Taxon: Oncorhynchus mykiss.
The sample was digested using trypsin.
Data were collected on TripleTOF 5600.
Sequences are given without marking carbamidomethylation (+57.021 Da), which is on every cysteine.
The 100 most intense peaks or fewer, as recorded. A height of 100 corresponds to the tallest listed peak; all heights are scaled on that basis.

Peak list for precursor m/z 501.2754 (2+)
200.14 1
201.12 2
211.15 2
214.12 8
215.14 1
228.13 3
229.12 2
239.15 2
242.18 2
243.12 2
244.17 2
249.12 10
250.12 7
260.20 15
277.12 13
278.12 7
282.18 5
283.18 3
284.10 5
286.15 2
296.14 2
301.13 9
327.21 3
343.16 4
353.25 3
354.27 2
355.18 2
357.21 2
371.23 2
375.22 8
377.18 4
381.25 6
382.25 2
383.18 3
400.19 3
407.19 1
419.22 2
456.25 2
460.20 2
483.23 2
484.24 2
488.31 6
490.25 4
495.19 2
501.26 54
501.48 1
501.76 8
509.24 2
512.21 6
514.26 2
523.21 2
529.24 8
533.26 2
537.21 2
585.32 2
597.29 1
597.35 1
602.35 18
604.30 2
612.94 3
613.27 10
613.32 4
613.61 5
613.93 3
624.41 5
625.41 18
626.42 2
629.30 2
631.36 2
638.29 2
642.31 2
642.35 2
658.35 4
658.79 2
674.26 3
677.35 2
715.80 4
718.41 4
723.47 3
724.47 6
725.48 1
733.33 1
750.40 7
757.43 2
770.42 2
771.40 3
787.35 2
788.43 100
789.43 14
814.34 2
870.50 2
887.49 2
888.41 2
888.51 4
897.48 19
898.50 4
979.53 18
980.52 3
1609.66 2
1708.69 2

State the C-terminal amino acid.
Lysine, symbol K.

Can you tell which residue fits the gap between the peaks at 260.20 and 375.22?
Spacing 115.02 -> aspartate (D), residue mass 115.03.

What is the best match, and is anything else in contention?
NVWNIDLK
Reliability: very strong

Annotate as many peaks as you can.
214.12 → b2
260.20 → y2
343.16 → internal-NID
357.21 → y3-H2O
375.22 → y3
400.19 → b3
456.25 → internal-NIDL
488.31 → y4
529.24 → internal-WNID
585.32 → y5-NH3
602.35 → y5
770.42 → y6-H2O
771.40 → y6-NH3
788.43 → y6
789.43 → y6 M+1
887.49 → y7